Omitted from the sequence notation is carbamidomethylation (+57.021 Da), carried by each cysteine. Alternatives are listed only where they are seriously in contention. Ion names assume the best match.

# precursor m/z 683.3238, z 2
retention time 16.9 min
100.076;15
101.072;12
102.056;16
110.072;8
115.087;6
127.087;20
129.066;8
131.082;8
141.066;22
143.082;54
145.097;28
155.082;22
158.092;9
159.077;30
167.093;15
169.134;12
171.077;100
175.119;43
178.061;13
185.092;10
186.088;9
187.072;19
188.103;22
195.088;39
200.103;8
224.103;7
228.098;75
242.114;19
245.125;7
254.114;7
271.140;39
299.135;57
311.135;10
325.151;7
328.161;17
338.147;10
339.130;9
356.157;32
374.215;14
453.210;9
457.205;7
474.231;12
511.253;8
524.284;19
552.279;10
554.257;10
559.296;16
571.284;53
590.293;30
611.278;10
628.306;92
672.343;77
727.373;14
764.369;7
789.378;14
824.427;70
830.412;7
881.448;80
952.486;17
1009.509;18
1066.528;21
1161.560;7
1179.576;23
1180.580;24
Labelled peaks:
- y1 +R, 175.119
- y4 +P[Oxidation]GE, 474.231
- y5 +P, 571.284
- y6 +G, 628.306
- y7 +V, 727.373
- y8 +P, 824.427
- y9 +G, 881.448
- y10 +A, 952.486
- y11 +G, 1009.509
- y12 +G, 1066.528
- y13 +P[Oxidation], 1179.576
- y13²⁺, 590.293
- b2 +GE, 187.072
- y1-NH3, 158.092
- y4-NH3, 457.205
- y5-NH3, 554.257
- y6-NH3, 611.278
- y13-H2O, 1161.560
- b4-H2O, 339.130
- a2, 159.077
- internal GGA, 186.088
- internal P[Oxidation]GG, 228.098
- internal P[Oxidation]GGA, 299.135
- internal GPP[Oxidation]G, 325.151
- internal P[Oxidation]GGAG, 356.157
- internal P[Oxidation]GGAGP, 453.210
- E immonium, 102.056
- y13 M+1, 1180.580
Proposed peptide: GEP[Oxidation]GGAGPVGPP[Oxidation]GER
Conf.: 75%
Not ruled out: another sequence or form (25%)
Measured neutral mass: 1364.633 Da

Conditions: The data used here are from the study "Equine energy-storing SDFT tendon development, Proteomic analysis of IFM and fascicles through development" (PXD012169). Material from Equus caballus was analysed. Conditions of this sample: material: superficial digital flexor tendon fascicles; time: 0-1 month. Peptides were generated by digestion with trypsin. The mass spectrometer used for acquisition was Q Exactive.